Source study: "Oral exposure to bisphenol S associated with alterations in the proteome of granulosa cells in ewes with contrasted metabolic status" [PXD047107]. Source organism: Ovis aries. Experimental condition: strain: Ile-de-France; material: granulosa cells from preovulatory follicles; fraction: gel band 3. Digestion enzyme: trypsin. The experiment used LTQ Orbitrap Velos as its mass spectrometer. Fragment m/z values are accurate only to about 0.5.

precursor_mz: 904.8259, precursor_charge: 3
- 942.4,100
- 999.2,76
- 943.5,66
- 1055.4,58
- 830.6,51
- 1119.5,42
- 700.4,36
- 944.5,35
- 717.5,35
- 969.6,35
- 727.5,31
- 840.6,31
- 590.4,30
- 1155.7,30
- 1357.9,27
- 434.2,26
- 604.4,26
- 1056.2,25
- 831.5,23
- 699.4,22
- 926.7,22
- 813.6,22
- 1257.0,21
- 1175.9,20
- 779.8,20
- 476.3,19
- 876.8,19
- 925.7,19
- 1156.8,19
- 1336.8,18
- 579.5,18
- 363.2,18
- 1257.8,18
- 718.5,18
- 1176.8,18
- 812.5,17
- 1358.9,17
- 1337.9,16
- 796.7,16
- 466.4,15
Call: FSQLQLLLPDSLTTWEIHGVSLSK - very high, 99%
Elemental formula: C125H198N30O37
Bonds covered: 11 of 23
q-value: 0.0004
Measured neutral mass: 2711.456 Da
Fragment assignments:
| m/z | ion |
|---|---|
| 363.2 | b3 |
| 434.2 | y4 |
| 476.3 | b4 |
| 590.4 | y6 |
| 604.4 | b5 |
| 717.5 | b6 |
| 718.5 | b6 isotope |
| 727.5 | y7 |
| 779.8 | y14^2 or b14^2 |
| 812.5 | b7-H2O |
| 813.6 | b7-NH3 |
| 830.6 | b7 |
| 831.5 | b7 isotope |
| 840.6 | y8 |
| 925.7 | b8-H2O |
| 926.7 | b8-NH3 |
| 942.4 | y17^2 |
| 969.6 | y9 |
| 1055.4 | y19^2 |
| 1119.5 | y20^2 |
| 1155.7 | y10 or b10 |
| 1175.9 | y21^2 |
| 1357.9 | y12 |
| 1358.9 | y12 isotope |